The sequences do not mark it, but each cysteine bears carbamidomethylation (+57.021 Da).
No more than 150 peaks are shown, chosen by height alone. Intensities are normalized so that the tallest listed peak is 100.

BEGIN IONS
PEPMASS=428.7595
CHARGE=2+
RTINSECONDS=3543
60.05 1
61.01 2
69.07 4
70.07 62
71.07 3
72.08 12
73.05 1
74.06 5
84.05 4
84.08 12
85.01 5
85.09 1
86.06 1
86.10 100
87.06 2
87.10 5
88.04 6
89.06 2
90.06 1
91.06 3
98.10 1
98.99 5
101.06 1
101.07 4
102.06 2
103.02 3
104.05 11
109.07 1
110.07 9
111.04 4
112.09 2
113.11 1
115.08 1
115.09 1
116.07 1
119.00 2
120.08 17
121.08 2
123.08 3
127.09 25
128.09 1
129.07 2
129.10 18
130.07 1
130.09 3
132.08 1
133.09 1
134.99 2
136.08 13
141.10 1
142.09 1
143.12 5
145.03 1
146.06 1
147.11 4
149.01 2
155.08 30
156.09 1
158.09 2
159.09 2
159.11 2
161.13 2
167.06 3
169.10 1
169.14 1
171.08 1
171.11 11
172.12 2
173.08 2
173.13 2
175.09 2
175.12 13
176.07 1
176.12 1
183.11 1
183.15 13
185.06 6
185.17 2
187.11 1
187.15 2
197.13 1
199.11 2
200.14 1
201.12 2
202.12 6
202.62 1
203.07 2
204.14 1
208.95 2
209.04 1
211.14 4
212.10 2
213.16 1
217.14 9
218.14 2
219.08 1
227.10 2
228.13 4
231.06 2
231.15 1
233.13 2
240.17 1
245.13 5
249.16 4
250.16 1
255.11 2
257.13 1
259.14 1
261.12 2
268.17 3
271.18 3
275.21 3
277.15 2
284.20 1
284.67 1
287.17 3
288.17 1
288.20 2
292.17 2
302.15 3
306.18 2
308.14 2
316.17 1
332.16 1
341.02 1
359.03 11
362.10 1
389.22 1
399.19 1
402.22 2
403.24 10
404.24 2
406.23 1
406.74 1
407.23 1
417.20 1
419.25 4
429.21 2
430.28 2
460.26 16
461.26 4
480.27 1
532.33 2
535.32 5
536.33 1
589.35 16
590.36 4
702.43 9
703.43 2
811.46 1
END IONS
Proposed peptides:
#1 GPLGIMLR (0.99)
Chemical formula: C38H69N11O9S | Theoretical neutral mass: 855.5000 Da | Explained intensity: 49% | Cleavages seen: 6 of 7
Peak assignments:
| m/z | ion |
|---|---|
| 175.12 | y1 |
| 288.20 | y2 |
| 419.25 | y3 |
| 532.33 | y4 |
| 589.35 | y5 |
| 702.43 | y6 |
| 155.08 | b2 |
| 268.17 | b3 |
| 158.09 | y1-NH3 |
| 271.18 | y2-NH3 |
| 402.22 | y3-NH3 |
| 250.16 | b3-H2O |
| 127.09 | a2 |
| 240.17 | a3 |
| 143.12 | int(LG-CO) |
| 171.11 | int(LG) |
| 183.15 | int(PL-CO) |
| 211.14 | int(PL) |
| 284.20 | int(LGI) |
| 302.15 | int(GIM) |
| 70.07 | Imm-P |
| 86.10 | Imm-L/I |
| 104.05 | Imm-M |
| 112.09 | Imm-R-NH3 |
| 71.07 | Imm-P+i |
| 87.10 | Imm-L/I+i |
| 128.09 | a2+i |
| 156.09 | b2+i |
| 172.12 | int(LG)+i |
| 176.12 | y1+i |
| 590.36 | y5+i |

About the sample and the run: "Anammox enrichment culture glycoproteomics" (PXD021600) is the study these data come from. Species listed for the study: Candidatus Kuenenia stuttgartensis and Candidatus Brocadia sapporoensis. The sample: material: enrichment culture biomass. The peptides result from digestion with trypsin. Fragmentation was carried out by HCD, with Q Exactive as the instrument.